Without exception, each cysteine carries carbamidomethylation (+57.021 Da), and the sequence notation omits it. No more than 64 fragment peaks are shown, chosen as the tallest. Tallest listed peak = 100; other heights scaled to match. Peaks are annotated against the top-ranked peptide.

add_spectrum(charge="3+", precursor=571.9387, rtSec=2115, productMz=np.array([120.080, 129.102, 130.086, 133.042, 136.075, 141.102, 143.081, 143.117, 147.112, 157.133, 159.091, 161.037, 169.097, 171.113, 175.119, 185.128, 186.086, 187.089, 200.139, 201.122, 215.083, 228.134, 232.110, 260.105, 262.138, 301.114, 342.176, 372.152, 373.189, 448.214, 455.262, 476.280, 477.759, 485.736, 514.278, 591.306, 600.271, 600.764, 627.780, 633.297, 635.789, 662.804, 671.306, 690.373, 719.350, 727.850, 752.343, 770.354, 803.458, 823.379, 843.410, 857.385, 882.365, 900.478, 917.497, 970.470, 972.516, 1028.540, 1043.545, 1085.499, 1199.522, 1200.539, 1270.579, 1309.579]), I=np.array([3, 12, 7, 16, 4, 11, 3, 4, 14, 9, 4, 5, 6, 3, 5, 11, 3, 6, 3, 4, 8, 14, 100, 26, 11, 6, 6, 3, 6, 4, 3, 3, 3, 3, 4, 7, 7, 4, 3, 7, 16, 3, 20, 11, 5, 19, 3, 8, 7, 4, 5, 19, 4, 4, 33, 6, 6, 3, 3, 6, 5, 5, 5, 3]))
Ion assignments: 129.102 y(1)-H2O | 130.086 y(1)-NH3 | 133.042 a(1) | 143.081 int. AA | 147.112 y(1) | 157.133 int. LA-CO | 159.091 immonium W | 185.128 int. LA | 186.086 int. AN | 201.122 int. LS | 232.110 a(2) | 260.105 b(2) | 262.138 y(2) | 301.114 int. AND | 372.152 int. AAND | 373.189 b(3) | 448.214 y(3) | 485.736 y(8) 2+ | 600.271 y(10) 2+ | 633.297 y(5) | 635.789 y(11) 2+ | 662.804 y(12)-NH3 2+ | 671.306 y(12) 2+ | 727.850 y(13) 2+ | 752.343 y(6)-H2O | 770.354 y(6) | 857.385 y(7) | 970.470 y(8) | 1085.499 y(9) | 1199.522 y(10) | 1270.579 y(11)
Candidate sequences: {"CVLAANDLSHNAWDK": 0.99}
Formula: C73H112N22O24S
Calculated monoisotopic mass: 1712.7941 Da
Precursor mass error: +0.1 ppm
Taxon: Caenorhabditis elegans
Observed mass: 1712.794 Da
Order not fixed by the main ion series: C1-V2, N11-A12

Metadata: Sample species: Caenorhabditis elegans. Sample details: material: embryos; treatment: heat stress (26 °C); extract: GFP-Trap immunoprecipitation. Enzyme used for proteolysis: trypsin. The instrument was Orbitrap Exploris 480, and the fragmentation method was HCD.